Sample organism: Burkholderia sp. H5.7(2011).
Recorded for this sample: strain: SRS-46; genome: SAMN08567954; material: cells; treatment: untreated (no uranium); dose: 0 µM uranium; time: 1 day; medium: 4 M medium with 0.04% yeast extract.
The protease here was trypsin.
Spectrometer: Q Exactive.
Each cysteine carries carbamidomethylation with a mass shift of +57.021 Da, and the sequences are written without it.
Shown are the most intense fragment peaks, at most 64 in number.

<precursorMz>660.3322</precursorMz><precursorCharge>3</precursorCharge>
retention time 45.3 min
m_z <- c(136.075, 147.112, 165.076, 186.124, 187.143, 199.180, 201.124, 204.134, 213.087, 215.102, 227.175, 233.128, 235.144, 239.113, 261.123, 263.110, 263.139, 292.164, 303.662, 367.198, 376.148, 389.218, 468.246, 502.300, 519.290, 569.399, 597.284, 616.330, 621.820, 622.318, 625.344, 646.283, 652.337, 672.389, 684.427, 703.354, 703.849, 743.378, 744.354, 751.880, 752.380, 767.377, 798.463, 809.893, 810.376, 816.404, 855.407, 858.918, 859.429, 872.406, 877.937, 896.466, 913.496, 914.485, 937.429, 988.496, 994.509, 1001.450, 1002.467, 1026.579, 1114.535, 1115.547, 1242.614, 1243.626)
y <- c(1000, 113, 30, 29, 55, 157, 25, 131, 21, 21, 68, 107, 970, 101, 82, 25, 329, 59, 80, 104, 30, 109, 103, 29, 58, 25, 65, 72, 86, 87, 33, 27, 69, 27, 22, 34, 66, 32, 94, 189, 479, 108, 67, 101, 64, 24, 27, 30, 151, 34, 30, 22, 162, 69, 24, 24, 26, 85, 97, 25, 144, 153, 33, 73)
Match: YVVDPYKLEQFETYGK
Probability: 99%
Modifications: none
Chemical formula: C94H135N19O28
Calculated monoisotopic mass: 1977.9724 Da
Explained intensity: 63%
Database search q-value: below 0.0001
Protein: NIPSNAP family containing protein (WJ35_27735, A0A1B4LNL8)
Residues: 8-23
Observed mass: 1977.975 Da
Stretches of unproven order: Y1-V2, V3-D4
Peak annotations:
147.11 y1
204.13 y2
367.20 y3
468.25 y4
597.28 y5
744.35 y6
872.41 y7
1001.45 y8
1114.54 y9
1242.61 y10
621.82 y10^2
703.35 y11^2
751.88 y12^2
858.92 y14^2
263.14 b2
186.12 y2-H2O
743.38 y12-NH3^2
235.14 a2
213.09 internal-DP
215.10 internal-VD
233.13 internal-PY-CO
261.12 internal-PY
292.16 internal-YK
376.15 internal-DPY
389.22 internal-PYK
502.30 internal-PYKL
136.08 Y immonium
622.32 y10^2 13C
1115.55 y9 13C